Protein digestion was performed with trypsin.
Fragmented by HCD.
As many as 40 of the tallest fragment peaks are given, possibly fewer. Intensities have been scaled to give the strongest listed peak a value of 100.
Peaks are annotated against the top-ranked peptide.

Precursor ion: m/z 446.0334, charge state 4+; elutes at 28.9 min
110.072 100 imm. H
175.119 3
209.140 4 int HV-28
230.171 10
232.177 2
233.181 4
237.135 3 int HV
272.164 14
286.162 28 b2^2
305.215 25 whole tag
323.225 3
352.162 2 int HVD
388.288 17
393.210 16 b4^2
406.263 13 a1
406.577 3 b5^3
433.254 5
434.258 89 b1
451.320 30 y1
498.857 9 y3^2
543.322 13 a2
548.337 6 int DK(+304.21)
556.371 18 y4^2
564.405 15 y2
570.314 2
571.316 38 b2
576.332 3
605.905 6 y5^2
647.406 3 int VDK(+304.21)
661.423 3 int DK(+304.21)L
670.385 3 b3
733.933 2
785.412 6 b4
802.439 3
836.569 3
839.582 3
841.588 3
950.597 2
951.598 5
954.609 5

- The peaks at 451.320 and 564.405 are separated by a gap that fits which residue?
  The spacing comes out at 113.085. That corresponds to leucine or isoleucine (L/I), residue mass 113.084.

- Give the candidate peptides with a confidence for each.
  (+304.21)-EHVDK(+304.21)LK(+304.21)
Certainty: 0.99

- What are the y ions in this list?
  y1, y2, y3, y4 and y5.

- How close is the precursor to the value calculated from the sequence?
  Using the theoretical m/z of 446.0330, one obtains an error of +0.9 ppm.

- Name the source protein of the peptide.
  Cytoplasmic dynein 1 light intermediate chain 1 (DYNC1LI1, Q9Y6G9, Homo sapiens), residues 171 to 177.